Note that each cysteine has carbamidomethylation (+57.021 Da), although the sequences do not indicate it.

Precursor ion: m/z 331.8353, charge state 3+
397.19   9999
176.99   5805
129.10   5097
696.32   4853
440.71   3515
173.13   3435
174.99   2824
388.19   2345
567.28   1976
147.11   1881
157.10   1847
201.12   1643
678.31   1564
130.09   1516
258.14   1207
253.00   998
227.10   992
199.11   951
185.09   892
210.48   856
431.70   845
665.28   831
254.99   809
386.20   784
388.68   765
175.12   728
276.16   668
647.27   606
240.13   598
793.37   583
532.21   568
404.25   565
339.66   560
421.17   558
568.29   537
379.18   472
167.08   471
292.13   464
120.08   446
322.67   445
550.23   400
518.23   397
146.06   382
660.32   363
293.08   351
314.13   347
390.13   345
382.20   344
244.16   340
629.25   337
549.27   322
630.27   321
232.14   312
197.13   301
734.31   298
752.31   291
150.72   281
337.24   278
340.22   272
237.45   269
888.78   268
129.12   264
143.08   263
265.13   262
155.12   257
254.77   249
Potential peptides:
1. ISPEM(diox)KEK	90%
Calculated monoisotopic mass: 992.4848 Da
Intensity explained: 68%
Bonds covered: 7 of 7
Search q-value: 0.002
Observed mass: 992.484 Da
Residues whose order the peaks leave open: none
Peak assignments:
- y_6^2, 397.19
- y_1-18, 129.10
- y_5, 696.32
- y_7^2, 440.71
- a_2, 173.13
- y_6-18^2, 388.19
- y_4, 567.28
- y_1, 147.11
- int(SP-28), 157.10
- b_2, 201.12
- y_5-18, 678.31
- y_1-17, 130.09
- y_2-18, 258.14
- int(PE), 227.10
- int(PE-28), 199.11
- int(SP), 185.09
- y_7-18^2, 431.70
- y_2, 276.16
- int(PEM(diox)KE), 647.27
- y_6, 793.37
- y_3, 404.25
- y_5-18^2, 339.66
- int(EM(diox)K), 421.17
- int(SP-18), 167.08
- int(M(diox)K), 292.13
- int(PEM(diox)K), 518.23
- int(EM(diox)), 293.08
- int(SPE), 314.13
- int(PEM(diox)), 390.13
- y_4-18, 549.27
- y_6^3, 265.13

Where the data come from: The sample was obtained from Arabidopsis thaliana. Digestion was done with trypsin. The measurements used Q Exactive as the mass spectrometer and HCD for fragmentation.